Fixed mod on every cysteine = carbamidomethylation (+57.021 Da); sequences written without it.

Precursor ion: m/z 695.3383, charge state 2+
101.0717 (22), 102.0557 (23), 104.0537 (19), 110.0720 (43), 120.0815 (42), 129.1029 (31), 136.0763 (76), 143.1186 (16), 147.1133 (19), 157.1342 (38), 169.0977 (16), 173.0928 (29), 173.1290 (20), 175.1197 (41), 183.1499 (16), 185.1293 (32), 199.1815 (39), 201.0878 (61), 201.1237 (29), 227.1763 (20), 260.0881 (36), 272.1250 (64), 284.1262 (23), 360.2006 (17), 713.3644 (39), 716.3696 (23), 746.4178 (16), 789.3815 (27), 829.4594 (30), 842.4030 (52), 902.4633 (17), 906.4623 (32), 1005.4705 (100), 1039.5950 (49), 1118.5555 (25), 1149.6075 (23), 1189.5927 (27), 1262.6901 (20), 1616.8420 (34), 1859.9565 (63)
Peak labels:
m/z 175.12: y1
m/z 713.36: y5
m/z 842.40: y6
m/z 1005.47: y7
m/z 1118.56: y8
m/z 1189.59: y9
m/z 201.09: b2
m/z 272.13: b3
m/z 173.09: a2
m/z 157.13: int(AL-CO)
m/z 185.13: int(AL)
m/z 102.06: Imm-E
m/z 120.08: Imm-F
m/z 136.08: Imm-Y
Proposed peptides:
1. AEALYEYFVER, probability 99%
Modified residues: none; Precursor mass error: +0.6 ppm; Matched intensity: 48%; Backbone bonds with an ion: 6 of 10; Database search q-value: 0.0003; Source protein: D-aminoacyl-tRNA deacylase (dtd, A0ABD0BMK7); Residues: 102-112; Precursor neutral mass: 1388.662 Da; Residues the ladder does not order: A1-E2, Y7-E10

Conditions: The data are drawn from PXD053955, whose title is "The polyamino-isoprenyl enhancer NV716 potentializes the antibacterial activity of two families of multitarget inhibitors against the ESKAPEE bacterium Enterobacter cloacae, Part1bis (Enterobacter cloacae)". Organism: Enterobacter cloacae. The sample: strain: ATCC 23355; material: cell lysate; extract: streptavidin enrichment of click-labelled proteins. Proteins were cut into peptides with trypsin. Instrument of acquisition: Q Exactive Plus. Fragment peaks have been charge-reduced to 1+ wherever their charge could be determined.